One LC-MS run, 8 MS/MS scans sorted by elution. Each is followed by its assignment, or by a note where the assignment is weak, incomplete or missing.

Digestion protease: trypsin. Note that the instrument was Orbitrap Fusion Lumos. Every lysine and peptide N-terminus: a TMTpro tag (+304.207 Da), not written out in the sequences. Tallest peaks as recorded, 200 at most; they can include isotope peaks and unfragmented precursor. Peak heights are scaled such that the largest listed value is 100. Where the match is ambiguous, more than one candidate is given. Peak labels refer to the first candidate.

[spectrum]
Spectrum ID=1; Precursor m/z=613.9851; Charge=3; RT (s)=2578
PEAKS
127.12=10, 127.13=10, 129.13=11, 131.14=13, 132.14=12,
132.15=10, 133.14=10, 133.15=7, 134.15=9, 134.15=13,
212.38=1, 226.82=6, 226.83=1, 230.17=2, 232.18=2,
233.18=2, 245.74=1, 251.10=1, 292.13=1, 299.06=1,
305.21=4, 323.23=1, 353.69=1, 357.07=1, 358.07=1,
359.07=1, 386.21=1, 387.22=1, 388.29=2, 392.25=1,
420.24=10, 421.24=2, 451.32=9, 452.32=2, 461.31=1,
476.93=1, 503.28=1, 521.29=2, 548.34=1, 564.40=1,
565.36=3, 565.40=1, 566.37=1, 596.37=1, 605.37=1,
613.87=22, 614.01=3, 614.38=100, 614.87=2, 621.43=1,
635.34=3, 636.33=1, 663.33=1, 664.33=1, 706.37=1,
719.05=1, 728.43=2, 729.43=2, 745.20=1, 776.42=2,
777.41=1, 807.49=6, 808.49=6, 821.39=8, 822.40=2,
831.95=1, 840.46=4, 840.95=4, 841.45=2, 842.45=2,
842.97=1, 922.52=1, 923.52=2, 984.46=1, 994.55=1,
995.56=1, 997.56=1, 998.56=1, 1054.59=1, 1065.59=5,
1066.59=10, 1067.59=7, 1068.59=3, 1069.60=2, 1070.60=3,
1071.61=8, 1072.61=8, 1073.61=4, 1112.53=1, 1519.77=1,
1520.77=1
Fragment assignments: y(1) +K at 451.32; y(2) +N at 565.36; y(3) +Y at 728.43; b(1) +S at 392.25; b(2) +E at 521.29; b(3) +N at 635.34; b(4) +A at 706.37; b(5) +D at 821.39; b(6) +Y at 984.46; b(7) +Q at 1112.53; y(2)-NH3 at 548.34; b(2)-H2O at 503.28; cleaved tag at 305.21; reporter ion at 127.12; reporter ion at 127.13; reporter ion at 129.13; reporter ion at 131.14; reporter ion at 132.14; reporter ion at 132.15; reporter ion at 133.14; reporter ion at 133.15; reporter ion at 134.15; reporter ion at 134.15; y(1) isotope at 452.32; y(2) isotope at 566.37; b(3) isotope at 636.33; y(3) isotope at 729.43; b(5) isotope at 822.40
Hits: {"SENADYQYNK": 0.99}
Modified residues: only the fixed ones | Molecular formula: C68[13C]14H124N16[15N]4O27 | Calculated mass: 1838.9296 Da | Residues whose order the peaks leave open: none

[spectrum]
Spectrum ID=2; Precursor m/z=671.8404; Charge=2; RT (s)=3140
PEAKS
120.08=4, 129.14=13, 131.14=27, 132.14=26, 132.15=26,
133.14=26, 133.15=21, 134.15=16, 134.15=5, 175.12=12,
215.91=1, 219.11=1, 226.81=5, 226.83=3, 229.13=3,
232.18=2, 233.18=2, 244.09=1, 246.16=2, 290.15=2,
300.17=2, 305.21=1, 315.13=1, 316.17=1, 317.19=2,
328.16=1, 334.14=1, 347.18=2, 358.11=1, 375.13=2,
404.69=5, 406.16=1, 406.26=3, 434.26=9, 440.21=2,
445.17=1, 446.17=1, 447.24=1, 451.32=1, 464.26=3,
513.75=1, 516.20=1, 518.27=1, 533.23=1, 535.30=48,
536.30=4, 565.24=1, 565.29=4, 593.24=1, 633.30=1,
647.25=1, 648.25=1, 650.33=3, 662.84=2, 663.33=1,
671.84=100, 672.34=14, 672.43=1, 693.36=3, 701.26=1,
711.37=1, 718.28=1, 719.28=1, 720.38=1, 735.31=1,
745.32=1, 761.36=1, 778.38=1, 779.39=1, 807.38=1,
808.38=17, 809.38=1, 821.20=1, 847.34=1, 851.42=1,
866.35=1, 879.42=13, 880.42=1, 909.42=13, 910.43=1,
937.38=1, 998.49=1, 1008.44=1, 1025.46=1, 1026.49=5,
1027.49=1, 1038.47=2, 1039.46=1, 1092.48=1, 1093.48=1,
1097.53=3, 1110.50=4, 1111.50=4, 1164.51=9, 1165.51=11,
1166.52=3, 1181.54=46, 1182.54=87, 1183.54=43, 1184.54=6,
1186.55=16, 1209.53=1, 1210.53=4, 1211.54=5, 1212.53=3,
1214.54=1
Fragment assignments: y(1) +R at 175.12; y(2) +A at 246.16; y(3) +A at 317.19; y(4) +F at 464.26; y(5) +A at 535.30; y(6) +D at 650.33; y(7) +Q at 778.38; y(8) +M at 909.42; b(1) +E at 434.26; b(2) +M at 565.29; b(3) +Q at 693.36; b(4) +D at 808.38; b(5) +A at 879.42; b(6) +F at 1026.49; b(7) +A at 1097.53; y(2)-NH3 at 229.13; y(3)-NH3 at 300.17; y(4)-NH3 at 447.24; y(5)-NH3 at 518.27; y(6)-NH3 at 633.30; y(7)-NH3 at 761.36; a(1) at 406.26; a(5) at 851.42; a(6) at 998.49; precursor-H2O 2+ at 662.84; precursor 2+ at 671.84; internal AF at 219.11; internal QD at 244.09; internal AFA at 290.15; internal QDA at 315.13; internal DAF at 334.14; internal MQD at 375.13; internal MQDA at 446.17; Imm-F at 120.08; cleaved tag at 305.21; reporter ion at 129.14; reporter ion at 131.14; reporter ion at 132.14; reporter ion at 132.15; reporter ion at 133.14; reporter ion at 133.15; reporter ion at 134.15; reporter ion at 134.15; y(5) isotope at 536.30; precursor-H2O 2+ isotope at 663.33; precursor 2+ isotope at 672.34; b(4) isotope at 809.38; b(5) isotope at 880.42; y(8) isotope at 910.43; b(6) isotope at 1027.49
Hits: {"EMQDAFAAR": 0.99}
Modified residues: only the fixed ones | Molecular formula: C51[13C]7H92N14[15N]2O18S | Calculated mass: 1341.6672 Da | Residues whose order the peaks leave open: none

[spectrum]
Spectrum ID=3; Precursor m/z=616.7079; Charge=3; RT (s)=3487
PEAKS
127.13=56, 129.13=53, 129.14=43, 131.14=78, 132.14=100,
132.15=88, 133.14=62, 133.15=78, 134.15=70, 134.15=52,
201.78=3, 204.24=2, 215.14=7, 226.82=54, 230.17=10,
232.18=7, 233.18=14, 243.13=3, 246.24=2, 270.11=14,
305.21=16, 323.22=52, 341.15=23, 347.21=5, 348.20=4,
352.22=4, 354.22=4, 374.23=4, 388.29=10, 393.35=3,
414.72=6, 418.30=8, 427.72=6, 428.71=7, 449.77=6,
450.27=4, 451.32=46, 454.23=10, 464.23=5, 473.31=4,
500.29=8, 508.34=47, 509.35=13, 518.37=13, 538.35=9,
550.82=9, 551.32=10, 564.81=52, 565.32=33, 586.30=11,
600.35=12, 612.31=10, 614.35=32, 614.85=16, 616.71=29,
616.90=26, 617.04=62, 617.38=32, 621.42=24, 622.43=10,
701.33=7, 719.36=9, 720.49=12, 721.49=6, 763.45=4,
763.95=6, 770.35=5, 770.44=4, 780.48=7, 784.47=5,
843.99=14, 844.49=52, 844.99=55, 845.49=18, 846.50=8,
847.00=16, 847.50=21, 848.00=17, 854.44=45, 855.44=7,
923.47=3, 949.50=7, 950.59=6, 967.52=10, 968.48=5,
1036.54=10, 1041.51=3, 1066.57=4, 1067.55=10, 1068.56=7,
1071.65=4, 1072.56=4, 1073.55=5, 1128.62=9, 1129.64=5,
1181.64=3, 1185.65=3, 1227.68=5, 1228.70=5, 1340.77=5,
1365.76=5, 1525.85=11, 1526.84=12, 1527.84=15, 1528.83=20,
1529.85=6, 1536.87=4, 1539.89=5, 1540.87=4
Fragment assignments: y(1) +K at 451.32; y(2) +G at 508.34; y(3) +L at 621.42; y(4) +V at 720.49; b(8) at 1128.62; b(9) +V at 1227.68; b(10) +L at 1340.77; precursor 3+ at 616.71; cleaved tag at 305.21; reporter ion at 127.13; reporter ion at 129.13; reporter ion at 129.14; reporter ion at 131.14; reporter ion at 132.14; reporter ion at 132.15; reporter ion at 133.14; reporter ion at 133.15; reporter ion at 134.15; reporter ion at 134.15; y(2) isotope at 509.35; precursor 3+ isotope at 617.04; y(3) isotope at 622.43; y(4) isotope at 721.49; b(8) isotope at 1129.64
Hits: {"DNPSPLTVVLGK": 0.90}
Modified residues: only the fixed ones | Molecular formula: C71[13C]14H144N16[15N]4O24 | Calculated mass: 1847.1013 Da | Residues whose order the peaks leave open: D1-V8

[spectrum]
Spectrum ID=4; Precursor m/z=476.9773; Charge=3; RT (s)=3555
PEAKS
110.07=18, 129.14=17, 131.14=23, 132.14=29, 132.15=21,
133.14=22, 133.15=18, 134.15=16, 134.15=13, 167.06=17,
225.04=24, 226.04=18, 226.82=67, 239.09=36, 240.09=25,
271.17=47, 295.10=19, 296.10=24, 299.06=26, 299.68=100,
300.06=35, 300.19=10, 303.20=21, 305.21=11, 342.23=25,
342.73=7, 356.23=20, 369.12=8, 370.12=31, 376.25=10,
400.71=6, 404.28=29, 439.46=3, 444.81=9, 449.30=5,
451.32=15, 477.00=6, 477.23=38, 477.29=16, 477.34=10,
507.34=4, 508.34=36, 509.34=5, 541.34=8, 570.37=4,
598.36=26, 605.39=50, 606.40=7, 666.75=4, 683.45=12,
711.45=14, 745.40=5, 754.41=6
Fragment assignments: y(1) +K at 451.32; y(2) +G at 508.34; y(3) +P at 605.39; y(3) 2+ at 303.20; b(1) +V at 404.28; b(2) +H at 541.34; b(2) 2+ at 271.17; b(3) +G at 598.36; b(3) 2+ at 299.68; b(4) +L at 711.45; b(4) 2+ at 356.23; a(3) at 570.37; a(4) at 683.45; Imm-H at 110.07; cleaved tag at 305.21; reporter ion at 129.14; reporter ion at 131.14; reporter ion at 132.14; reporter ion at 132.15; reporter ion at 133.14; reporter ion at 133.15; reporter ion at 134.15; reporter ion at 134.15; b(3) 2+ isotope at 300.19; y(2) isotope at 509.34; y(3) isotope at 606.40
Hits: {"VHGLLPGK": 0.99}
Modified residues: only the fixed ones | Molecular formula: C54[13C]14H115N13[15N]4O15 | Calculated mass: 1427.9110 Da | Residues whose order the peaks leave open: none

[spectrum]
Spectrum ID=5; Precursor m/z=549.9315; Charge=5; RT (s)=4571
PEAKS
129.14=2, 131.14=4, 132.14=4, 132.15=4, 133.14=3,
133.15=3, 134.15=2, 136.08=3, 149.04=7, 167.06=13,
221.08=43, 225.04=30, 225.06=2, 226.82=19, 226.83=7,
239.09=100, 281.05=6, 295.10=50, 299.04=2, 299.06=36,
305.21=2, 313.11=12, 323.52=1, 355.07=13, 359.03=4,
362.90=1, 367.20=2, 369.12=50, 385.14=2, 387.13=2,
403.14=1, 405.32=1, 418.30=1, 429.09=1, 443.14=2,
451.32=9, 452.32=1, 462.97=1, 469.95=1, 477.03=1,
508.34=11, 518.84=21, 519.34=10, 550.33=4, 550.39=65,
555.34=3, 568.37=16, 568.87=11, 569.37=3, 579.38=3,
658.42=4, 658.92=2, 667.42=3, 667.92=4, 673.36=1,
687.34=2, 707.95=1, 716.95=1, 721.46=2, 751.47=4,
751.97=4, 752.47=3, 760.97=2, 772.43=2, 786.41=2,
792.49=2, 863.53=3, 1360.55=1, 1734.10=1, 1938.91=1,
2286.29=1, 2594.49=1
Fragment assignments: y(1) +K at 451.32; y(2) +G at 508.34; y(3) +A at 579.38; b(1) +I at 418.30; b(4) 2+ +KAD at 518.84; b(5) 2+ +V at 568.37; b(7) 2+ +PT at 667.42; b(8) 2+ +V at 716.95; b(7)-H2O 2+ at 658.42; b(8)-H2O 2+ at 707.95; b(9)-H2O 2+ at 751.47; Imm-Y at 136.08; cleaved tag at 305.21; reporter ion at 129.14; reporter ion at 131.14; reporter ion at 132.14; reporter ion at 132.15; reporter ion at 133.14; reporter ion at 133.15; reporter ion at 134.15; y(1) isotope at 452.32; b(4) 2+ isotope at 519.34; b(5) 2+ isotope at 568.87; b(5) 2+ 2nd isotope at 569.37; b(7)-H2O 2+ isotope at 658.92; b(7) 2+ isotope at 667.92; b(9)-H2O 2+ isotope at 751.97; b(9)-H2O 2+ 2nd isotope at 752.47
Hits: {"IKADVPTVSLVGYTNAGK": 0.90}
Modified residues: only the fixed ones | Molecular formula: C106[13C]21H212N24[15N]6O35 | Calculated mass: 2744.6258 Da | Residues whose order the peaks leave open: K2-D4, P6-T7, S9-N15
Likely interfering peptide: LFVGAAVGVGPDSR, charge 3, m/z 550.32; its peaks: y(7) at 687.34; b(4) at 721.46; y(8) at 786.41; b(5) at 792.49; b(6) at 863.53

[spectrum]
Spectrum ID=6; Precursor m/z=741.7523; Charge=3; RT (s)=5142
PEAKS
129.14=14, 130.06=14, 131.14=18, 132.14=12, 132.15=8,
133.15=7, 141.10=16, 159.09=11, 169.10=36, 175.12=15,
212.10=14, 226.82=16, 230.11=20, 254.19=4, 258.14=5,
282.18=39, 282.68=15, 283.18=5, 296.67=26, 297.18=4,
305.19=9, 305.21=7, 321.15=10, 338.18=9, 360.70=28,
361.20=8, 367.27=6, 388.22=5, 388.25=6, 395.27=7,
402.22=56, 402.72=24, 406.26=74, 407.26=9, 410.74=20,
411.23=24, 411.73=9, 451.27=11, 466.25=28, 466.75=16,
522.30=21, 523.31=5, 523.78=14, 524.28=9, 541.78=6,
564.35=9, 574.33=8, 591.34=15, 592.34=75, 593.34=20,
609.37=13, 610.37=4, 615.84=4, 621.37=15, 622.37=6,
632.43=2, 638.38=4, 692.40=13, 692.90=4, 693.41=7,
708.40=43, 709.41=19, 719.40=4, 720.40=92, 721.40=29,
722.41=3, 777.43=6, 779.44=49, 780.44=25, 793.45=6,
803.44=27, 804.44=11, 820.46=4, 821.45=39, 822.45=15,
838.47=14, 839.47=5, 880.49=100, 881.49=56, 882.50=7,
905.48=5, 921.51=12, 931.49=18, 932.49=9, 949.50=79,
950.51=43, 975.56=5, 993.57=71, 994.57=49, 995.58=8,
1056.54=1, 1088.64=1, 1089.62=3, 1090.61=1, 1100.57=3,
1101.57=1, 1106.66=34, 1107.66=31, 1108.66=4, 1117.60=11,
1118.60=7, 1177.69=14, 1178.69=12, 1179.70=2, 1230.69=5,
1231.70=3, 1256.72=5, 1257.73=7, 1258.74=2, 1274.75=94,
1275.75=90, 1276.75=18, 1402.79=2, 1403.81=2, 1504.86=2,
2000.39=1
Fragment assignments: y(1) +R at 175.12; y(2) +Y at 338.18; y(3) +L at 451.27; y(4) +A at 522.30; y(5) +V at 621.37; y(6) +S at 708.40; y(7) +A at 779.44; y(8) +T at 880.49; y(9) +L at 993.57; y(10) +L at 1106.66; y(11) +A at 1177.69; y(12) +P at 1274.75; y(13) +Q at 1402.79; b(1) +T at 406.26; b(2) +W at 592.34; b(3) +Q at 720.40; b(4) +T at 821.45; b(5) +Q at 949.50; b(7) +PA at 1117.60; y(2)-NH3 at 321.15; y(9)-H2O at 975.56; y(10)-H2O at 1088.64; y(10)-NH3 at 1089.62; y(12)-H2O at 1256.72; b(2)-H2O at 574.33; b(4)-H2O at 803.44; b(5)-H2O at 931.49; b(7)-NH3 at 1100.57; a(2) at 564.35; a(3) at 692.40; a(4) at 793.45; a(5) at 921.51; internal PA-CO at 141.10; internal PA at 169.10; internal QT-H2O at 212.10; internal QT at 230.11; internal ASV at 258.14; internal PAL at 282.18; internal PALL at 395.27; Imm-W at 159.09; cleaved tag at 305.21; reporter ion at 129.14; reporter ion at 131.14; reporter ion at 132.14; reporter ion at 132.15; reporter ion at 133.15; internal PAL isotope at 283.18; b(1) isotope at 407.26; y(4) isotope at 523.31; b(2) isotope at 593.34; y(5) isotope at 622.37; a(3) isotope at 693.41; y(6) isotope at 709.41; b(3) isotope at 721.40; b(3) 2nd isotope at 722.41; y(7) isotope at 780.44; b(4)-H2O isotope at 804.44; b(4) isotope at 822.45; y(8) isotope at 881.49; y(8) 2nd isotope at 882.50; b(5)-H2O isotope at 932.49; b(5) isotope at 950.51; y(9) isotope at 994.57; y(9) 2nd isotope at 995.58; b(7)-NH3 isotope at 1101.57; y(10) isotope at 1107.66; y(10) 2nd isotope at 1108.66; b(7) isotope at 1118.60; y(11) isotope at 1178.69; y(11) 2nd isotope at 1179.70; y(12)-H2O isotope at 1257.73; y(12)-H2O 2nd isotope at 1258.74; y(12) isotope at 1275.75; y(12) 2nd isotope at 1276.75
Hits: {"TWQTQPALLTASVALYR": 0.99}
Modified residues: only the fixed ones | Molecular formula: C96[13C]7H164N24[15N]2O28 | Calculated mass: 2222.2384 Da | Residues whose order the peaks leave open: none

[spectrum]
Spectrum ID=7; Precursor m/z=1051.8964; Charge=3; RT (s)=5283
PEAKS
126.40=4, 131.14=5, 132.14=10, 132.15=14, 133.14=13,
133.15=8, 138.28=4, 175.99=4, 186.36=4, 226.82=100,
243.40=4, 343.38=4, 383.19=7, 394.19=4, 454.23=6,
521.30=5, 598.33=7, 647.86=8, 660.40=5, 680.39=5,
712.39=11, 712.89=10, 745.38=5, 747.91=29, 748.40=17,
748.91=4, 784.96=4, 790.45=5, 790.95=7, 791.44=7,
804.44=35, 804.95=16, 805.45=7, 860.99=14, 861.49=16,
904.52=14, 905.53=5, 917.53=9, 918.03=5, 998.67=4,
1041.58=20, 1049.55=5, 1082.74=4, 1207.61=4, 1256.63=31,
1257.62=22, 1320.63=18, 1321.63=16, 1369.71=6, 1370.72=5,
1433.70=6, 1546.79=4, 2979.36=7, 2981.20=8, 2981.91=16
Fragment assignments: y(12) at 1320.63; y(13) +L at 1433.70; y(14) +L at 1546.79; b(3) +VQQ at 660.40; b(4) +M at 791.44; b(5) +I at 904.52; b(6) +H at 1041.58; b(6) 2+ at 521.30; b(8) 2+ +PG at 598.33; b(9) 2+ +V at 647.86; b(10) 2+ +E at 712.39; b(11) 2+ +A at 747.91; b(12) 2+ +L at 804.44; b(13) 2+ +L at 860.99; b(14) 2+ +L at 917.53; y(12)-CH4SO at 1256.63; y(13)-CH4SO at 1369.71; internal PGVE at 383.19; internal PGVEA at 454.23; reporter ion at 131.14; reporter ion at 132.14; reporter ion at 132.15; reporter ion at 133.14; reporter ion at 133.15; b(10) 2+ isotope at 712.89; b(11) 2+ isotope at 748.40; b(12) 2+ isotope at 804.95; b(12) 2+ 2nd isotope at 805.45; b(13) 2+ isotope at 861.49; b(5) isotope at 905.53; b(14) 2+ isotope at 918.03; y(12) isotope at 1321.63; y(13)-CH4SO isotope at 1370.72
Hits: {"VQQMIHPGVEALLLPSPISVEM[Oxidation]SAMR": 0.45, "VQQMIHPGVEALLLPSPISVEMSAM[Oxidation]R": 0.45}
The doubt is over which residue is modified.

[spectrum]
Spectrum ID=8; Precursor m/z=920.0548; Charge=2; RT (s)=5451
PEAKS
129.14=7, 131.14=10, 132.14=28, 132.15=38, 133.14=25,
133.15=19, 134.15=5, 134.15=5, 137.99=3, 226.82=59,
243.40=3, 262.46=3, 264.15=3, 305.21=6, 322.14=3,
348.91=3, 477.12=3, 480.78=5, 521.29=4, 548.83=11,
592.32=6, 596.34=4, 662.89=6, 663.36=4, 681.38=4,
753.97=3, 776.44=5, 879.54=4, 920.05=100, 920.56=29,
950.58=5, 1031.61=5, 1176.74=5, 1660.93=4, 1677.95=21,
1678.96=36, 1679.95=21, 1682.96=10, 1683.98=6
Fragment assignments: y(5) at 596.34; y(8) +AVL at 879.54; y(9) +A at 950.58; y(11) +LL at 1176.74; b(2) +SE at 521.29; b(3) +A at 592.32; b(4) +A at 663.36; b(5) +L at 776.44; b(8) +LAA at 1031.61; precursor 2+ at 920.05; cleaved tag at 305.21; reporter ion at 129.14; reporter ion at 131.14; reporter ion at 132.14; reporter ion at 132.15; reporter ion at 133.14; reporter ion at 133.15; reporter ion at 134.15; reporter ion at 134.15; precursor 2+ isotope at 920.56
Hits: {"SEAALLAAVLPNPLR": 0.99}
Modified residues: only the fixed ones | Molecular formula: C77[13C]7H144N20[15N]2O23 | Calculated mass: 1838.0950 Da | Residues whose order the peaks leave open: S1-E2, V9-L10, P11-R15